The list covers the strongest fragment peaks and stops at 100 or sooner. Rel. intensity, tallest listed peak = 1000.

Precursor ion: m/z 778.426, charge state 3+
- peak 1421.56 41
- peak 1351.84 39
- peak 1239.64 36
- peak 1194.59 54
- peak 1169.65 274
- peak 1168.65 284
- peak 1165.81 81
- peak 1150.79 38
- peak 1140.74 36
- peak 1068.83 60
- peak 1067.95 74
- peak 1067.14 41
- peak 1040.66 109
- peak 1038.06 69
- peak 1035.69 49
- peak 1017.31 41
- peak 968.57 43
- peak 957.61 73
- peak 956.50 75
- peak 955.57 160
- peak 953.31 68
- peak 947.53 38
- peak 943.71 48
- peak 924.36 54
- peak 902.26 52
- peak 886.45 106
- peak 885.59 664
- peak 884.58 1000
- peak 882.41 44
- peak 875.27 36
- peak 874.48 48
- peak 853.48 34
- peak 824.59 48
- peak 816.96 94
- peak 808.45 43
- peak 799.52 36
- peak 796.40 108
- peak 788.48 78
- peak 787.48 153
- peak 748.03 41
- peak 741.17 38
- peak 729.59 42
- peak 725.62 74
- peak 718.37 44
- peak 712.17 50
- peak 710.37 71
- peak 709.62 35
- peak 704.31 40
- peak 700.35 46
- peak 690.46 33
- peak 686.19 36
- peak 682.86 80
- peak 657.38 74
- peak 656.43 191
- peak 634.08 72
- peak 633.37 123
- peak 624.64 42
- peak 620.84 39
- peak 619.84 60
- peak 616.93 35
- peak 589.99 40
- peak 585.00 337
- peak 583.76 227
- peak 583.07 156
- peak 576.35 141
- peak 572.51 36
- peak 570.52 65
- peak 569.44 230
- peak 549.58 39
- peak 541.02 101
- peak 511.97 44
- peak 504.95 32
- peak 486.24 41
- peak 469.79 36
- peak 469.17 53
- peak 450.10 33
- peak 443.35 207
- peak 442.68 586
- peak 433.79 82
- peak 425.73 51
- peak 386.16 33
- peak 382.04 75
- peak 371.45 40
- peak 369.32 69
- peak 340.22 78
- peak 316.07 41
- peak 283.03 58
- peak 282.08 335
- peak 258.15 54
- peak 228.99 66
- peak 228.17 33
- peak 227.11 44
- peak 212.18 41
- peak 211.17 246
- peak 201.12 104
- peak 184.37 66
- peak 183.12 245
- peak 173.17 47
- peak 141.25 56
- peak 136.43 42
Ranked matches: {"SLGSARPELEGAPLAPMSPAIIR": "very strong"}
PTMs: none; Neutral mass: 2332.256 Da
Interpreted peaks: b2-H2O 183.12; b2 201.12; b3 258.15; y8 2+ 442.68; y5 569.44; y5 M+1 570.52; y11 2+ 583.76; b12 2+ 585.00; b13 2+ 633.37; y6 656.43; y6 M+1 657.38; b15 2+ 725.62; y7 787.48; y7 M+1 788.48; y8 884.58; y8 M+1 885.59; y9 955.57; y9 M+1 956.50; b10 1040.66; y21 2+ 1067.14; y11 1165.81; b12 1168.65

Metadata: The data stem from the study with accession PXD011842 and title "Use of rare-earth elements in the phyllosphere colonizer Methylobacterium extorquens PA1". The biological source of the sample is Methylorubrum extorquens PA1. Peptides were generated by digestion with trypsin. Fragmentation: HCD; instrument: Orbitrap Fusion. Fragment tolerance: 0.5 m/z.